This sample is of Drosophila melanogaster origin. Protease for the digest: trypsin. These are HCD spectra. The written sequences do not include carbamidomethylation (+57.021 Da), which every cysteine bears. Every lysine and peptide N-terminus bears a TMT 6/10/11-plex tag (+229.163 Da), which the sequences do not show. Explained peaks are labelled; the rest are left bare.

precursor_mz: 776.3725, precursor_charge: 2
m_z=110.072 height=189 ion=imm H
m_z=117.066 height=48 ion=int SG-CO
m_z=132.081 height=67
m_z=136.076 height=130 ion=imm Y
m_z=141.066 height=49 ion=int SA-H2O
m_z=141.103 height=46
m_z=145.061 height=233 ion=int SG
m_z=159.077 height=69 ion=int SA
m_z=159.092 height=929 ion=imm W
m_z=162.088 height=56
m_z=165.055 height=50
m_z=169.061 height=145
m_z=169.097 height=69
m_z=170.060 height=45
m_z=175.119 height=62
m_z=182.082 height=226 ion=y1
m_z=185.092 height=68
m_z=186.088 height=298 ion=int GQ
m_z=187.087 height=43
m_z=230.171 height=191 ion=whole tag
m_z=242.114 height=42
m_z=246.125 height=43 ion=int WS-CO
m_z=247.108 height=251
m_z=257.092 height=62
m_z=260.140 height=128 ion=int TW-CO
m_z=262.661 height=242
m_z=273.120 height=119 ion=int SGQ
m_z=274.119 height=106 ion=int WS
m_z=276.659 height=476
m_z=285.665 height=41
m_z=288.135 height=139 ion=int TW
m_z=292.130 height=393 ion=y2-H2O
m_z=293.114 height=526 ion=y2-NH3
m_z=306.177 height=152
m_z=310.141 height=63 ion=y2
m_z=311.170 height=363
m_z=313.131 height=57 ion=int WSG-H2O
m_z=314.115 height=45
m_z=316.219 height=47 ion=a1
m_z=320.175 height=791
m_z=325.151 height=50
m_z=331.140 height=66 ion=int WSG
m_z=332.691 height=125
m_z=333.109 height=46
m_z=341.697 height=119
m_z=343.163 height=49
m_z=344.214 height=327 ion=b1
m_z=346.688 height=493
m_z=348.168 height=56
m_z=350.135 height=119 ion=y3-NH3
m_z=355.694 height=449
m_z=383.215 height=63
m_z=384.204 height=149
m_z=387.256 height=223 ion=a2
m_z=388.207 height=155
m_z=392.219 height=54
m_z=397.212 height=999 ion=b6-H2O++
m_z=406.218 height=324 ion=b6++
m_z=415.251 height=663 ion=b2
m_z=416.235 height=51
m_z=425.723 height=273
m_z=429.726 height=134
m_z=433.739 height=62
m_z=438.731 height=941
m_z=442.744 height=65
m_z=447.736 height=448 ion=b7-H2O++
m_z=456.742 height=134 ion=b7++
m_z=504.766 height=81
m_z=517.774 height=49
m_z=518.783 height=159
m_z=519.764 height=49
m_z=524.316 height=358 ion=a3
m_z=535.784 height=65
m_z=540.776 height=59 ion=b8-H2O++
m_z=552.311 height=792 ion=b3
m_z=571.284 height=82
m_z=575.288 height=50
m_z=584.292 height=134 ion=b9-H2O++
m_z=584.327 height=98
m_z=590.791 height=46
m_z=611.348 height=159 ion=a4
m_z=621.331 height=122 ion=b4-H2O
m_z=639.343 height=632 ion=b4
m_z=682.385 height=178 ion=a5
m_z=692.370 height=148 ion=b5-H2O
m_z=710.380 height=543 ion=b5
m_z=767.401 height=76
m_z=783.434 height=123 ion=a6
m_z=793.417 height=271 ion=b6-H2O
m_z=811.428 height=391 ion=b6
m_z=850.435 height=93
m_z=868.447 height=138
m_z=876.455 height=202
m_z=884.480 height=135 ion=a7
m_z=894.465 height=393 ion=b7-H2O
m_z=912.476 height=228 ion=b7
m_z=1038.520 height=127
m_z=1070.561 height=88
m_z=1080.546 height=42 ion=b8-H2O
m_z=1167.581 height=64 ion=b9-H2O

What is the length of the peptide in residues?
12 amino acid residues.

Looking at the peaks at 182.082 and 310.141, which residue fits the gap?
That is a gap of 128.059, so it matches glutamine (Q) (residue mass 128.059).

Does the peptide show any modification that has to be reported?
No modifications to list.

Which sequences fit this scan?
NAHSATTWSGQY 99%

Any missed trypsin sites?
No site was missed.

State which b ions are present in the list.
b1, b2, b3, b4, b5, b6 and b7.